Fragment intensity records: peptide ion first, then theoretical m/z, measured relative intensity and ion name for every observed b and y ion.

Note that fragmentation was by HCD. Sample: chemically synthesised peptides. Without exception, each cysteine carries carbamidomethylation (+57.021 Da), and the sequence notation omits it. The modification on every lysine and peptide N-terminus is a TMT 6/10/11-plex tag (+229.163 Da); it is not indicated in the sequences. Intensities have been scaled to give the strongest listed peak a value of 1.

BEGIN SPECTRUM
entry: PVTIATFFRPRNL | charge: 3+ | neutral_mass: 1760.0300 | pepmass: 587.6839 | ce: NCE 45
#m/z,Rel. Int.,ion
132.102,0.020,y1
327.223,0.030,b1
426.291,0.490,b2
499.299,0.250,y4
527.339,1.000,b3
640.423,0.290,b4
668.380,0.040,y11^2+
680.403,0.040,b10^2+
711.460,0.210,b5
812.508,0.080,b6
949.537,0.030,y7
1121.621,0.060,y9
END SPECTRUM

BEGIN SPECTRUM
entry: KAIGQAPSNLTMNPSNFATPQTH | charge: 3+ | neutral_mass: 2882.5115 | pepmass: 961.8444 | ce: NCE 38
#m/z,Rel. Int.,ion
156.077,0.450,y1
257.124,0.630,y2
294.218,0.040,b1^2+
329.736,0.090,b2^2+
385.183,0.050,y3
386.278,0.120,b3^2+
414.789,0.130,b4^2+
478.818,0.720,b5^2+
482.236,1.000,y4
514.337,0.750,b6^2+
550.262,0.010,y10^2+
562.863,0.060,b7^2+
583.283,0.160,y5
587.428,0.230,b1
606.379,0.240,b8^2+
658.465,0.200,b2
663.401,0.720,b9^2+
719.943,0.300,b10^2+
770.467,0.210,b11^2+
771.549,0.180,b3
801.389,0.030,y7
828.571,0.110,b4
835.987,0.030,b12^2+
893.008,0.100,b13^2+
915.432,0.020,y8
956.629,0.340,b5
1002.464,0.030,y9
1027.666,0.340,b6
1099.517,0.070,y10
1211.751,0.020,b8
1213.560,0.020,y11
1325.794,0.060,b9
1438.878,0.020,b10
1539.926,0.010,b11
END SPECTRUM

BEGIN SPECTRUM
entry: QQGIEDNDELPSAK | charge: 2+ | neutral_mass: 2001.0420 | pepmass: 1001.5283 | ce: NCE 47
#m/z,Rel. Int.,ion
358.229,1.000,b1
376.276,0.360,y1
447.313,0.180,y2
486.287,0.450,b2
534.345,0.110,y3
543.309,0.560,b3
631.398,0.350,y4
656.393,0.140,b4
744.482,0.030,y5
785.435,0.060,b5
873.524,0.010,y6
900.462,0.070,b6
1014.505,0.010,b7
1129.532,0.080,b8
1258.575,0.010,b9
END SPECTRUM

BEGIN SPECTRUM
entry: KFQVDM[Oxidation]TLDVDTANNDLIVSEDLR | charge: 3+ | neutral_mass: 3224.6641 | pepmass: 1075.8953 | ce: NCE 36
#m/z,Rel. Int.,ion
175.119,0.160,y1
288.203,0.620,y2
367.752,0.030,b2^2+
403.230,0.070,y3
431.781,0.180,b3^2+
481.315,0.100,b4^2+
532.273,0.040,y4
538.829,1.000,b5^2+
587.428,0.100,b1
612.347,0.160,b6^2+
619.305,0.290,y5
662.870,0.230,b7^2+
718.373,0.340,y6
734.497,0.040,b2
776.926,0.490,b9^2+
826.460,0.070,b10^2+
831.457,0.200,y7
862.555,0.110,b3
883.974,0.130,b11^2+
934.497,0.070,b12^2+
944.541,0.320,y8
961.624,0.080,b4
1059.568,0.130,y9
1141.572,0.040,b16^2+
1173.611,0.170,y10
1287.654,0.190,y11
1358.691,0.160,y12
1459.739,0.160,y13
1574.766,0.130,y14
1673.834,0.070,y15
1788.861,0.040,y16
END SPECTRUM